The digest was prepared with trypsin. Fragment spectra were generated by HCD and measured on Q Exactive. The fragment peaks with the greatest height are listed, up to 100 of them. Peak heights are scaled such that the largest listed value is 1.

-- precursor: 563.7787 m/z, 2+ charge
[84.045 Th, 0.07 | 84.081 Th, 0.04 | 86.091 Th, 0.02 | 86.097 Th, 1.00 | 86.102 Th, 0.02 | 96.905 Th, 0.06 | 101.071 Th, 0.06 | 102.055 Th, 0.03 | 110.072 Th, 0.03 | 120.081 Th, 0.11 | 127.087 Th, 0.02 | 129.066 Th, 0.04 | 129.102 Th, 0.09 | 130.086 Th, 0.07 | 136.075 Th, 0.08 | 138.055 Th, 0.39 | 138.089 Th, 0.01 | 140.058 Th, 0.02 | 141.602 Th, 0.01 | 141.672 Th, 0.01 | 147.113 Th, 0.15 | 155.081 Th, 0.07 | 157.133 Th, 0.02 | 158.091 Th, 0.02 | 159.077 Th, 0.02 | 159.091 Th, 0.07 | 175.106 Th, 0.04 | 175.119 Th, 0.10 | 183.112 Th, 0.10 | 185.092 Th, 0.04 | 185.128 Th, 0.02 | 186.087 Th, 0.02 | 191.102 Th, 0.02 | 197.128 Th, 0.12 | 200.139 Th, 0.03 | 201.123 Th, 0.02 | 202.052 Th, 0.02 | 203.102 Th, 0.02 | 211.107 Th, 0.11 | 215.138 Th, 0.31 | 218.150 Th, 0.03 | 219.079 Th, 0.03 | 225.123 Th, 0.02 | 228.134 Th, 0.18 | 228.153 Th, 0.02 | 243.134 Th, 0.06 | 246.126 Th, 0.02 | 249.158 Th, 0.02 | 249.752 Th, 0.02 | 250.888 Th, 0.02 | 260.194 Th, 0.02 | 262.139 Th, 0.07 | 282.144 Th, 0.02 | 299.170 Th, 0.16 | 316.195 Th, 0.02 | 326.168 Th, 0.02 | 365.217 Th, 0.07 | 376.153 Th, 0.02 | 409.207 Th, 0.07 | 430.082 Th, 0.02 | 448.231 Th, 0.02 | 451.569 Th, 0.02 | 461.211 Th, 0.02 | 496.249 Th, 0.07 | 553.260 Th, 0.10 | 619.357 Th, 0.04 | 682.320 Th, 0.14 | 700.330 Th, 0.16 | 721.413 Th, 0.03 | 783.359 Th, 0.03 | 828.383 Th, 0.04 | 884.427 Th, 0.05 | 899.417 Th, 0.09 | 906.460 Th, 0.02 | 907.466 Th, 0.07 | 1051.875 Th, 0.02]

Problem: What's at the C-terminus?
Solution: Lysine, symbol K.

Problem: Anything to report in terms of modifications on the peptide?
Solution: No, none to report.

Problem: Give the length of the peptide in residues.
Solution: Peptide length = 10 residues.

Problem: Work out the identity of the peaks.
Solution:
147.113 y1
262.139 y2
409.207 y3
553.260 y5
700.330 y6
828.383 y7
899.417 y8
228.134 b2
299.170 b3
129.102 y1-H2O
130.086 y1-NH3
682.320 y6-H2O
211.107 b2-NH3
282.144 b3-NH3
200.139 a2
158.091 internal-NA-CO
186.087 internal-NA
461.211 internal-NAQF
84.045 imm Q-NH3
84.081 imm K-NH3
86.097 imm L/I
101.071 imm Q
120.081 imm F

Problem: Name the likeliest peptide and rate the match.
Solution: INAQFGSFDK
Confidence in the match: 0.99

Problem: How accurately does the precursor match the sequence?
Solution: Referenced to the computed m/z of 563.7800, the error is -2.3 ppm.

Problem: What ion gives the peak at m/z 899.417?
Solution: m/z 899.417 is due to y8, that is, the last 8 residues (AQFGSFDK), charge 1+.